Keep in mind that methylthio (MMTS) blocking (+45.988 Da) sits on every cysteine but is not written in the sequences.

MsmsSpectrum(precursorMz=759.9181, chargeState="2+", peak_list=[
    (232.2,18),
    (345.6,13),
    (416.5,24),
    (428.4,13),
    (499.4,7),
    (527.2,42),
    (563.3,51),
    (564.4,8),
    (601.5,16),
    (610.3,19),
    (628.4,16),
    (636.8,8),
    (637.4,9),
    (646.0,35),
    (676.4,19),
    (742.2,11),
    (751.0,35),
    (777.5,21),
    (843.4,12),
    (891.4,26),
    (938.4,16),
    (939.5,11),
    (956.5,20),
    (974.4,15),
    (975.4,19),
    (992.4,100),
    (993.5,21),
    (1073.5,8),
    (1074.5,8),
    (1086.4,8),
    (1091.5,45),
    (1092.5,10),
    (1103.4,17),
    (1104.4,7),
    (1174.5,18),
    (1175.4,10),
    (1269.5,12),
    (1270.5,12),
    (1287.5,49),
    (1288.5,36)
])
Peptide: DIAQVTNTIFALGR
Reliability: 99%
Alternatives: none
PTMs: none
Precursor error: +1.0 ppm
Matched intensity: 95%
Cleavages seen: 10 of 13
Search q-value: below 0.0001
Protein match: Transgelin (BEMITA_LOCUS6531, A0A9P0A9B9)
Protein positions: 107-120
Protein's organism: Bemisia tabaci
Order taken from the database: D1-I2, A3-Q4, G13-R14
Explained peaks:
232.2,y(2)
416.5,y(4)
428.4,b(4)
499.4,a(5)
527.2,b(5)
563.3,y(5)
564.4,y(5) isotope
601.5,y(11)-H2O++
610.3,b(6)-H2O or y(11)++
628.4,b(6)
646.0,y(12)++
676.4,y(6)
742.2,b(7)
751.0,prec-H2O++
777.5,y(7)
843.4,b(8)
891.4,y(8)
938.4,b(9)-H2O
956.5,b(9)
974.4,y(9)-H2O
975.4,y(9)-NH3
992.4,y(9)
993.5,y(9) isotope
1073.5,y(10)-H2O
1074.5,y(10)-NH3
1086.4,b(10)-NH3
1091.5,y(10)
1092.5,y(10) isotope
1103.4,b(10)
1104.4,b(10) isotope
1174.5,b(11)
1175.4,b(11) isotope
1269.5,b(12)-H2O
1270.5,b(12)-H2O isotope
1287.5,b(12)
1288.5,b(12) isotope

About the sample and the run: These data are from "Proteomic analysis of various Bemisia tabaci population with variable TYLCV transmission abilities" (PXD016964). The material is from Bemisia tabaci. Sample details: material: whole adult insects; medium: cotton seedlings. Proteolysis: trypsin. Measured on LTQ Orbitrap Velos. Fragments were measured at unit resolution, so match them within 0.5 m/z.